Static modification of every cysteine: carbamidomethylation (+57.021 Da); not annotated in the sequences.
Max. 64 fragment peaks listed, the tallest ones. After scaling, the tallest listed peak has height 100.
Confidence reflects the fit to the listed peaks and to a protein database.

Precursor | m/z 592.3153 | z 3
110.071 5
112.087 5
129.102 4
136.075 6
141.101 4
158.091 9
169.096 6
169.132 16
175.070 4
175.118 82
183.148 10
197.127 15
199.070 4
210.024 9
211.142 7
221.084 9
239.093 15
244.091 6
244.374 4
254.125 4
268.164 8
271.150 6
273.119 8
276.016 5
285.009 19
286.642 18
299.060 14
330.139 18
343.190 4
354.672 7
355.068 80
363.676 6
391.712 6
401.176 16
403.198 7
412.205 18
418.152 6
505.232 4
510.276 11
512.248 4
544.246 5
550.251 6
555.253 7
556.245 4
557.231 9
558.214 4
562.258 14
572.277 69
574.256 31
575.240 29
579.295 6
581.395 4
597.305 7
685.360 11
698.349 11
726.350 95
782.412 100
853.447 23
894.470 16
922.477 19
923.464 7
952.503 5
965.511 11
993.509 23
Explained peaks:
| m/z | ion |
|---|---|
| 112.087 | R-NH3 immonium |
| 141.101 | int PA-CO |
| 158.091 | y1-NH3 |
| 169.096 | int PA |
| 169.132 | int PV-CO |
| 175.118 | y1 |
| 183.148 | int PL-CO |
| 197.127 | int PV |
| 211.142 | int PL |
| 254.125 | b2-NH3 |
| 268.164 | int PVA |
| 271.150 | b2 |
| 273.119 | y2-NH3 |
| 286.642 | y5++ |
| 354.672 | b7-H2O++ |
| 363.676 | b7++ |
| 391.712 | y7++ |
| 403.198 | b8-H2O++ |
| 412.205 | b8++ |
| 510.276 | b5 |
| 555.253 | y5-NH3 |
| 572.277 | y5 |
| 579.295 | b6-H2O |
| 597.305 | b6 |
| 685.360 | y6 |
| 726.350 | b7 |
| 782.412 | y7 |
| 853.447 | y8 |
| 894.470 | a9 |
| 922.477 | b9 |
| 952.503 | y9 |
| 965.511 | a10 |
| 993.509 | b10 |
Match: NRPAASEPVAPLPANDR, probability 0.90
PTMs: none | Elemental formula: C75H123N25O25 | Precursor mass error: +6.7 ppm | Intensity explained: 64% | Neutral mass: 1773.924 Da | Residues whose order the peaks leave open: N1-R2, P3-A5, P13-D16

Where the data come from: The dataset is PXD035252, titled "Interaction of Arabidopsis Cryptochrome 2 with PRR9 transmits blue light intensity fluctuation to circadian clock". The sample analysed here came from Arabidopsis thaliana. Recorded for this sample: genotype: PRR9:PRR9-GFP transgenic; material: seedlings; treatment: blue light 40 µmol m-2 s-1; time: 5 h blue light from ZT0 (ZT5); medium: MS medium with 3% sucrose; extract: GFP-Trap immunoprecipitation of PRR9-GFP, on-bead trypsin digest. The protein sample was treated with trypsin for digestion. Run on Orbitrap Fusion Lumos, fragmented with HCD.